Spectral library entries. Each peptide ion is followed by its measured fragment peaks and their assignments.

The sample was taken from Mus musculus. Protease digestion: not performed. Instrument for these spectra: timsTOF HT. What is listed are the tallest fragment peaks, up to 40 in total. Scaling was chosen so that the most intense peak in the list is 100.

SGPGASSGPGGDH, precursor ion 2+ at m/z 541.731
<pre>
m/z 281.12 intensité 7 = b4-H2O+
m/z 342.18 intensité 7 = a5+
m/z 351.13 intensité 7
m/z 352.16 intensité 18 = b5-H2O+
m/z 370.17 intensité 27 = b5+
m/z 441.97 intensité 6
m/z 451.69 intensité 9
m/z 457.73 intensité 6
m/z 460.70 intensité 10 = y11-H2O++
m/z 461.20 intensité 10 = y11-H2O++ isotope
m/z 461.21 intensité 6
m/z 469.70 intensité 100 = y11++
m/z 470.04 intensité 6
m/z 477.18 intensité 5
m/z 482.20 intensité 9 = y5+
m/z 484.54 intensité 7
m/z 498.21 intensité 23 = y12++
m/z 498.51 intensité 6
m/z 498.72 intensité 8
m/z 501.07 intensité 7
m/z 502.11 intensité 7
m/z 504.10 intensité 6
m/z 509.19 intensité 6
m/z 517.30 intensité 6
m/z 522.57 intensité 6
m/z 522.94 intensité 6
m/z 526.23 intensité 8 = b7-H2O+
m/z 532.72 intensité 5 = prec-H2O++
m/z 533.23 intensité 21
m/z 533.47 intensité 7
m/z 539.22 intensité 43 = y6+
m/z 596.01 intensité 8
m/z 626.25 intensité 19 = y7+
m/z 628.26 intensité 6
m/z 713.29 intensité 60 = y8+
m/z 784.33 intensité 11 = y9+
m/z 841.33 intensité 6
m/z 841.35 intensité 15 = y10+
m/z 906.99 intensité 5
m/z 938.40 intensité 8 = y11+
</pre>
Conf.: very strong

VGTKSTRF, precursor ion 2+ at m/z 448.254
<pre>
m/z 258.14 intensité 3 = b3+
m/z 296.16 intensité 4
m/z 311.17 intensité 5 = y5-NH3++
m/z 311.67 intensité 7
m/z 316.68 intensité 3
m/z 319.68 intensité 4 = y5++
m/z 320.19 intensité 4
m/z 325.18 intensité 9
m/z 361.20 intensité 4 = y6-H2O++
m/z 363.20 intensité 8
m/z 365.71 intensité 9 = b7++
m/z 370.21 intensité 11 = y6++
m/z 374.72 intensité 21
m/z 375.20 intensité 4
m/z 375.22 intensité 9
m/z 380.70 intensité 4
m/z 381.21 intensité 3
m/z 386.45 intensité 3
m/z 389.71 intensité 20 = y7-H2O++
m/z 391.14 intensité 3
m/z 398.72 intensité 35 = y7++
m/z 398.73 intensité 5
m/z 423.23 intensité 12 = y3+
m/z 430.24 intensité 4
m/z 432.22 intensité 4
m/z 439.25 intensité 14 = prec-H2O++
m/z 457.24 intensité 3
m/z 491.29 intensité 10
m/z 492.25 intensité 4 = y4-H2O+
m/z 493.24 intensité 4 = y4-NH3+
m/z 510.27 intensité 100 = y4+
m/z 514.93 intensité 4
m/z 574.33 intensité 4 = b6+
m/z 592.35 intensité 3
m/z 638.36 intensité 36 = y5+
m/z 649.36 intensité 11
m/z 739.41 intensité 21 = y6+
m/z 752.40 intensité 4
m/z 796.43 intensité 46 = y7+
m/z 811.39 intensité 3
</pre>
Conf.: very strong